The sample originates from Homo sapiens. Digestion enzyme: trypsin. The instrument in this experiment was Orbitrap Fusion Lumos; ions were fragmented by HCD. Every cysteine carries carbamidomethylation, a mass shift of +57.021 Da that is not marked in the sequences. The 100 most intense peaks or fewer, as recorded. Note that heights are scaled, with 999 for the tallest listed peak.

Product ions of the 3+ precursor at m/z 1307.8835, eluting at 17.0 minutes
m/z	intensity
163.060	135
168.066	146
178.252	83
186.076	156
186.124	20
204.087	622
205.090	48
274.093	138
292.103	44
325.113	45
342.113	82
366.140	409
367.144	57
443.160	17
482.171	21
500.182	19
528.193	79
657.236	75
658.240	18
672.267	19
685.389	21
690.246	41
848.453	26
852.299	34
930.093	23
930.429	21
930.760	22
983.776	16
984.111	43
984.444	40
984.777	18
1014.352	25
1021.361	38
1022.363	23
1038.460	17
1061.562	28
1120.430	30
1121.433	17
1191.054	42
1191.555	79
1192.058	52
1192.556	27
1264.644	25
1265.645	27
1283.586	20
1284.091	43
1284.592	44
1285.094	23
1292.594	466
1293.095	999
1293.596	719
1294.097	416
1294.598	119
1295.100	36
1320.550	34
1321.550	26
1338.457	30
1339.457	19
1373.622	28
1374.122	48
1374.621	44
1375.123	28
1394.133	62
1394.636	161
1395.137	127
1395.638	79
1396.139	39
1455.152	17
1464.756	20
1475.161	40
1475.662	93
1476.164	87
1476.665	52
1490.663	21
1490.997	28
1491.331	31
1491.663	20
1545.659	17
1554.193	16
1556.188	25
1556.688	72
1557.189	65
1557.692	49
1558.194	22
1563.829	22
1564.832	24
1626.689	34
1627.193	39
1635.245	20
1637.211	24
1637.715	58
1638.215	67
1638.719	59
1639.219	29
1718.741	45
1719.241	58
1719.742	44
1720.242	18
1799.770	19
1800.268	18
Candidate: STGKPTLYNVSLVM(ox)SDTAGTCY plus an N-glycan near 1541 Da; its composition is open
P(correct): 0.90
Marked peaks: 168.066 ox HexNAc-2H2O, 186.076 ox HexNAc-H2O, 186.124 int(GK), 204.087 ox HexNAc, 205.090 ox HexNAc iso1, 342.113 y2, 366.140 ox HexHexNAc, 367.144 ox HexHexNAc iso1, 443.160 y3, 482.171 y4-H2O, 500.182 y4, 528.193 ox Hex2HexNAc, 672.267 y6, 685.389 b7, 848.453 b8, 983.776 Y3^3, 984.111 Y3^3 iso1, 984.444 Y3^3 iso2, 984.777 Y3^3 iso3, 1021.361 y9, 1022.363 y9 iso1, 1061.562 b10, 1120.430 y10, 1121.433 y10 iso1, 1191.054 Y0^2, 1191.555 Y0^2 iso1, 1192.058 Y0^2 iso2, 1192.556 Y0^2 iso3, 1292.594 Y1^2, 1293.095 Y1^2 iso1, 1293.596 Y1^2 iso2, 1294.097 Y1^2 iso3, 1320.550 y12, 1321.550 y12 iso1, 1394.133 Y2^2, 1394.636 Y2^2 iso1, 1395.137 Y2^2 iso2, 1395.638 Y2^2 iso3, 1475.161 Y3^2, 1475.662 Y3^2 iso1, 1476.164 Y3^2 iso2, 1476.665 Y3^2 iso3, 1556.188 Y4^2, 1556.688 Y4^2 iso1, 1557.189 Y4^2 iso2, 1557.692 Y4^2 iso3, 1637.211 Y5^2, 1637.715 Y5^2 iso1, 1638.215 Y5^2 iso2, 1638.719 Y5^2 iso3